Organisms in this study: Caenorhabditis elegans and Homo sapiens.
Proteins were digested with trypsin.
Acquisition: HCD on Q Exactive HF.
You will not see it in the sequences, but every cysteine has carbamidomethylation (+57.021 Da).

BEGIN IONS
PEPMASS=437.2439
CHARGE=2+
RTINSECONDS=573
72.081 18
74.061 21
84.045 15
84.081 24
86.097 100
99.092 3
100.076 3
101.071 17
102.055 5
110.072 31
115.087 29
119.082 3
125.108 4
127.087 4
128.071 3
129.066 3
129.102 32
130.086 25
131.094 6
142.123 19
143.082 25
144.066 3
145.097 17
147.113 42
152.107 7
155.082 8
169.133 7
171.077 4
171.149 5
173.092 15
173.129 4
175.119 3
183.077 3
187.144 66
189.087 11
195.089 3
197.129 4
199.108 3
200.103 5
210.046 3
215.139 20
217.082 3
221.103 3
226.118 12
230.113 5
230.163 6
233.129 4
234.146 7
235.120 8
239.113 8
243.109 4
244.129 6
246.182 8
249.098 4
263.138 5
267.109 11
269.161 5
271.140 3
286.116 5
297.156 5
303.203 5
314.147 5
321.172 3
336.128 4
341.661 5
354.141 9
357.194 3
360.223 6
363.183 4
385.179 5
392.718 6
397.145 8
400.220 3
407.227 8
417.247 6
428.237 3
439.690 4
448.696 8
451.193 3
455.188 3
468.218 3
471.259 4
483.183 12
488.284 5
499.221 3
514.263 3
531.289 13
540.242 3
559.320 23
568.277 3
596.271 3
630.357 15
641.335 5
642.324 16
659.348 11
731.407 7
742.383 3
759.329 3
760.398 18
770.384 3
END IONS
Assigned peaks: y1 (147.11) | y2 (246.18) | y3 (360.22) | y4 (488.28) | y5 (559.32) | y6 (630.36) | y7 (731.41) | b2 (143.08) | b3 (244.13) | b6 (514.26) | y1-H2O (129.10) | y1-NH3 (130.09) | y4-NH3 (471.26) | y8-H2O(2+) (392.72) | b3-H2O (226.12) | b4-H2O (297.16) | a2 (115.09) | prec-H2O(2+) (428.24) | int AAQ (271.14) | int AQN (314.15) | immonium V (72.08) | immonium T (74.06) | immonium Q-NH3 (84.05) | immonium K-NH3 (84.08) | immonium Q (101.07)
Proposed sequence: AATAAQNVK (0.99)
PTMs: none
Elemental formula: C36H64N12O13
Precursor mass error: +1.9 ppm
Backbone bonds with an ion: 7 of 8
Protein: Vacuolar protein sorting-associated protein 13 (vps-13a, Q94010)
Location: 1186-1194
Further peaks fit a co-eluting peptide: LTQNNGVK [z=2] - b2 (215.14) | y3 (303.20) | y4 (417.25) | y5 (531.29) | y6 (659.35) | y7 (760.40)